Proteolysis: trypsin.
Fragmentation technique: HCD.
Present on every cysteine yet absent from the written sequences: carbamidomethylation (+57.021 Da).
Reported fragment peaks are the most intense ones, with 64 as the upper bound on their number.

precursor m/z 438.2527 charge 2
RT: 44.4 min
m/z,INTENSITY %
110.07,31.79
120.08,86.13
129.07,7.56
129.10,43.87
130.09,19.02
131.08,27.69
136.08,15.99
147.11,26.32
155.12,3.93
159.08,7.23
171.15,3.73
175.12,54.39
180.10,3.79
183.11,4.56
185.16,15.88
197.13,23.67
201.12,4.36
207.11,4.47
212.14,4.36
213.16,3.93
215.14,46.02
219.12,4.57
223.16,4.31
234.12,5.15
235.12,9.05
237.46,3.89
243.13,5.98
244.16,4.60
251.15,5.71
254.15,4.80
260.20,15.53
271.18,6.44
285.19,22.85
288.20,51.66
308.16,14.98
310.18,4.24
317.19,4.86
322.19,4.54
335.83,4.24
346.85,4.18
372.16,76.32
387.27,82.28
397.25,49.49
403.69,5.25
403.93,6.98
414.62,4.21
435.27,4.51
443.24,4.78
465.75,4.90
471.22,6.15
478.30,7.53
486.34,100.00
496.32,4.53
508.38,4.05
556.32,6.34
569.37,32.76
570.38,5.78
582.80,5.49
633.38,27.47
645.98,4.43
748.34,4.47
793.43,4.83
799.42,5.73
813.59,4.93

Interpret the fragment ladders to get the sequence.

For the precursor at m/z 438.2527 in charge state 2+, the neutral mass is 874.491 Da.

Stepping through the y ions from the C-terminus, beginning from water plus a proton (19.018):
y1 175.12: +156.10 = R
y2 288.20: +113.08 = L/I
y3 387.27: +99.07 = V
y4 486.34: +99.07 = V
y5 633.38: +147.04 = M(+15.99)
From the final y ion to the whole peptide (MH+): 242.12 = a gap, perhaps E + L/I, or K + N, or N + Q

Together the steps give {242.12}M[+15.9949]VVLR, with each open stretch written as its mass. I and L are not distinguished.

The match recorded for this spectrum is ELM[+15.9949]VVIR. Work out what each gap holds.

242.12 Da is EL, whose residues add up to 242.127.
Total: 874.495 Da calculated, 874.491 Da from the precursor.

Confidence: confident, 99%
Ions assigned:
y4 486.34
y3 387.27
b3-H2O 372.16
y1 175.12
y2 288.20
a2 215.14
y5-CH4SO 569.37
y5 633.38
y5-CH4SO 2+ 285.19
internal VI-CO 185.16
y2-NH3 271.18
b4-H2O 471.22
b2 243.13
y5 2+ 317.19
internal VI 213.16